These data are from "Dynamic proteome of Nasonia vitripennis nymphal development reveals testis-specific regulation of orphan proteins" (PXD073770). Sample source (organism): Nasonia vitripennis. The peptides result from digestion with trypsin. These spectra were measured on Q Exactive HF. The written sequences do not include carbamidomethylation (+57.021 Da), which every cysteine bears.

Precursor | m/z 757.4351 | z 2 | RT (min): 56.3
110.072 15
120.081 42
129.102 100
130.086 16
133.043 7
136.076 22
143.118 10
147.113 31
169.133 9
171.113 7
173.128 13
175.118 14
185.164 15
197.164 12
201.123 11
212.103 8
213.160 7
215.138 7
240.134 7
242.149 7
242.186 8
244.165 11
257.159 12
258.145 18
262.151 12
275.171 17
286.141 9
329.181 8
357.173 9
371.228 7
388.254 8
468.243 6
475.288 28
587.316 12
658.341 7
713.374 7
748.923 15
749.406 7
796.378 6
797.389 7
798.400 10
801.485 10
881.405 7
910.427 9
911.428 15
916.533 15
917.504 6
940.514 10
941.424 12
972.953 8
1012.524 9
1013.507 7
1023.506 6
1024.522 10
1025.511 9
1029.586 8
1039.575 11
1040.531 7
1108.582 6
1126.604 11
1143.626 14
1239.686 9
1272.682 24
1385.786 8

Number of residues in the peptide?
Residue count: 13.

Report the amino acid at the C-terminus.
Lysine, written K.

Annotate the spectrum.
y1 at 147.113; y2 at 275.171; y3 at 388.254; y4 at 475.288; y7 at 801.485; y9 at 1029.586; y10 at 1143.626; y11 at 1272.682; y12 at 1385.786; b2 at 242.186; b3 at 371.228; b6 at 713.374; b8 at 940.514; b9 at 1039.575; b10 at 1126.604; b11 at 1239.686; y1-H2O at 129.102; y1-NH3 at 130.086; y2-H2O at 257.159; y2-NH3 at 258.145; b4-NH3 at 468.243; b10-H2O at 1108.582; p-NH3^2 at 748.923; internal-SLQ at 329.181

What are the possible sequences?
{"KIENLDNLVSLQK": "99%"}
Probable co-eluting peptide: VADAMINGGDSFSVK (2+, m/z 755.86): b2 at 171.113; b3 at 286.141; b4 at 357.173; y8 at 796.378; y9 at 910.427; y10 at 1023.506